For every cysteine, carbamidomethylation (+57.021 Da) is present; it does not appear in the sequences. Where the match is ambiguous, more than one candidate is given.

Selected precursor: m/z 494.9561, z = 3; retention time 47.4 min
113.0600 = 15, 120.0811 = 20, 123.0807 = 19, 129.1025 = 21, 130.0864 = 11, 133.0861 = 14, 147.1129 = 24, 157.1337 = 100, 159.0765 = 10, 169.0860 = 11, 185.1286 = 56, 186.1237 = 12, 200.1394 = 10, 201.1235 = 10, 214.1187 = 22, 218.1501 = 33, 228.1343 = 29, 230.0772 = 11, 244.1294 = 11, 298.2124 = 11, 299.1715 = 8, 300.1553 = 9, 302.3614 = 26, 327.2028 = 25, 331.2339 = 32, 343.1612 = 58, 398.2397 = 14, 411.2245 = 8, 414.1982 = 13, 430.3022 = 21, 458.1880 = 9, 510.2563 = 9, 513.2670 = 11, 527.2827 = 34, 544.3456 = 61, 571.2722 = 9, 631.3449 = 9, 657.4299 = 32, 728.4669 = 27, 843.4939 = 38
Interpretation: AILNDLDALNVIAK (99%)
Monoisotopic mass: 1481.8453 Da | Precursor error: +0.8 ppm | Share of listed intensity explained: 82% | Order not fixed by the main ion series: A1-I2, N4-D5
Assigned peaks:
- 129.1025: y1-18
- 130.0864: y1-17
- 147.1129: y1
- 157.1337: a2
- 185.1286: b2
- 186.1237: internal NV-28
- 200.1394: y2-18
- 201.1235: y2-17
- 214.1187: internal NV
- 218.1501: y2
- 228.1343: internal LN
- 230.0772: internal ND
- 298.2124: b3
- 299.1715: internal ALN
- 300.1553: internal LDA
- 327.2028: internal LNV
- 331.2339: y3
- 343.1612: internal LND
- 398.2397: internal ALNV
- 414.1982: internal DALN
- 430.3022: y4
- 458.1880: internal NDLD
- 510.2563: b5-17
- 527.2827: b5
- 544.3456: y5
- 657.4299: y6
- 728.4669: y7
- 843.4939: y8

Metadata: The biological source of the sample is Legionella pneumophila. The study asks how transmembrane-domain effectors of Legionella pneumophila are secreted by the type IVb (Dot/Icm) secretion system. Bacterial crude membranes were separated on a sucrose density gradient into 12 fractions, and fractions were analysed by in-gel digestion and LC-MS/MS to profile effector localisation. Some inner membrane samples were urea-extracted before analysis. Proteins were proteolysed with trypsin. The peptide ions were fragmented by HCD; the mass spectrometer was Q Exactive.